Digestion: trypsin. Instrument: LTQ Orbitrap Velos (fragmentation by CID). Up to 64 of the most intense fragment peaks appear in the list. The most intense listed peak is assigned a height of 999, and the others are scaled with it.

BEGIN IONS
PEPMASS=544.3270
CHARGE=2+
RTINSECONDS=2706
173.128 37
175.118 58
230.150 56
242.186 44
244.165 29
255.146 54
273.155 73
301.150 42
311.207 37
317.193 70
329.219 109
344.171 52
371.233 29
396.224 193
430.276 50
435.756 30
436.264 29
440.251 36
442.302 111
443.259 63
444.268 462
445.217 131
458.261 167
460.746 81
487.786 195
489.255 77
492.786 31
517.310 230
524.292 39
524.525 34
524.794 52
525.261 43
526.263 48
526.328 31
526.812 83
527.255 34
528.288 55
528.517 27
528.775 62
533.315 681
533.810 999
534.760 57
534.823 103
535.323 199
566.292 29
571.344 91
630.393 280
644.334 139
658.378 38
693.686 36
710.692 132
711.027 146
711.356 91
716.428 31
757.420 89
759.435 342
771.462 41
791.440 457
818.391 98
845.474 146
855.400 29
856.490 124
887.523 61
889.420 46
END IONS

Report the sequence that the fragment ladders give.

The precursor ion (m/z 544.3270, charge 2+) has a neutral mass of 1086.639 Da.

y series from the C-terminal end, starting value H2O + H+ (19.018):
y1 175.118: +156.100 = R
y3 317.193: +142.075 = tentatively A + A
y4 430.276: +113.083 = L/I
y5 517.310: +87.034 = S
y6 630.393: +113.083 = L/I
y7 759.435: +129.042 = E
y8 887.523: +128.088 = K
What is left from the last y ion to MH+: 200.12 = possibly L/I + S, or T + V

b ladder as read from the N-terminus, with a proton (1.007) as the base:
b? 329.219: +328.212 = a gap that this step does not resolve
b? 458.261: +129.042 = E
b? 571.344: +113.083 = L/I
b? 658.378: +87.034 = S
b? 771.462: +113.084 = L/I
Step from the last b ion to MH+ less water: 298.17 = a gap that this step does not resolve

What the steps support is <200.12>KELSL<142.075>R; they leave the rest open. Any L could be I.

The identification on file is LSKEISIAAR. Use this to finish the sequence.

200.12 = LS (calculated 200.116)
142.075 = AA (calculated 142.074)
Calculated mass 1086.640 Da; observed 1086.639 Da.

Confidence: 99%
Peak labels:
173.128	a2
175.118	y1
311.207	b3-H2O
317.193	y3
329.219	b3
430.276	y4
435.756	y8-NH3(2+)
440.251	b4-H2O
444.268	y8(2+)
458.261	b4
487.786	y9(2+)
517.310	y5
535.323	precursor-H2O(2+)
571.344	b5
630.393	y6
658.378	b6
759.435	y7
771.462	b7
887.523	y8